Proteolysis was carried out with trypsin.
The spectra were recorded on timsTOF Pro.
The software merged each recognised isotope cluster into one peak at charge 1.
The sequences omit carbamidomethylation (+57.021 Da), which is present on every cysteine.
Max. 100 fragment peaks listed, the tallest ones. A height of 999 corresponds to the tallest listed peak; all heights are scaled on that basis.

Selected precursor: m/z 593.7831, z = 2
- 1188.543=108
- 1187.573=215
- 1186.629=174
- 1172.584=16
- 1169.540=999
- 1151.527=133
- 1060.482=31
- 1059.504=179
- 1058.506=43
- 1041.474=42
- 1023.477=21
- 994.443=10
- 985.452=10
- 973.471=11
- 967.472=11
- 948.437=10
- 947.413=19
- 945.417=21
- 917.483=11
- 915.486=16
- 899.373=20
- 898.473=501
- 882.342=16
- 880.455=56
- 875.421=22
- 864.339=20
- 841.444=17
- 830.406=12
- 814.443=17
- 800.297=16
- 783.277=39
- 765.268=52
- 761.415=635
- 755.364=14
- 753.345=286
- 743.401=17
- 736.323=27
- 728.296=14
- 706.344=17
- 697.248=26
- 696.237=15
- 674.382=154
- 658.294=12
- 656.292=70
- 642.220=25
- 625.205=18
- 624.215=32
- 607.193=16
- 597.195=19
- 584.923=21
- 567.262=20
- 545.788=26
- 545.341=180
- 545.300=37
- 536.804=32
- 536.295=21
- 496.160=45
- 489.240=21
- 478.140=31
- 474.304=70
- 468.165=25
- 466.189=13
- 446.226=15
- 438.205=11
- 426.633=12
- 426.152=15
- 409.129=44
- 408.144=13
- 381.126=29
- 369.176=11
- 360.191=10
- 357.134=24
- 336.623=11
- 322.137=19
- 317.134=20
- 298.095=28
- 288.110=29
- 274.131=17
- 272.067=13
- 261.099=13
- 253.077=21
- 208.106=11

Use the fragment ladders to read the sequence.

Precursor m/z 593.7831 at 2+ works out to 1185.552 Da neutral mass.

y ladder from the C-terminus, baseline water + proton = 19.018:
y 474.304: +455.286 = a gap that this step does not resolve
y 545.341: +71.037 = A
y 674.382: +129.041 = E
y 761.415: +87.033 = S
y 898.473: +137.058 = H
y 1058.506: +160.033 = C(+57.02)
Intact peptide (MH+) less the final y ion: 128.05 = Q

From the N-terminus, the b series, with one proton (1.007) as its origin:
b 426.152: +425.145 = a gap that this step does not resolve
b 642.220: +216.068 = a gap that could be D + T, or E + S
b 800.297: +158.077 = a gap that could be A + S, or G + T
b 899.373: +99.076 = V
Last b ion to whole peptide (MH+, less water): 269.18 = a gap that could be L/I + R

Between the cleavages of b 800.297 and y 474.304, by the precursor mass: 87.03 = S

Putting the steps together: QCHSEASV{269.18}. This is not a full sequence.

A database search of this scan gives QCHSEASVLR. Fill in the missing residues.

- LR: calculated 269.185, observed 269.18
Its calculated mass is 1185.556 Da, and the precursor gives 1185.552.

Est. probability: 99%
Ion assignments: 474.304 is y4, 545.341 is y5, 674.382 is y6, 761.415 is y7, 898.473 is y8, 1058.506 is y9, 426.152 is b3, 642.220 is b5, 357.134 is b6^2, 800.297 is b7, 899.373 is b8, 743.401 is y7-H2O, 880.455 is y8-H2O, 1041.474 is y9-NH3, 272.067 is b2-NH3, 408.144 is b3-H2O, 409.129 is b3-NH3, 496.160 is b4-NH3, 624.215 is b5-H2O, 625.205 is b5-NH3, 696.237 is b6-NH3, 783.277 is b7-NH3, 882.342 is b8-NH3, 994.443 is b9-H2O, 261.099 is a2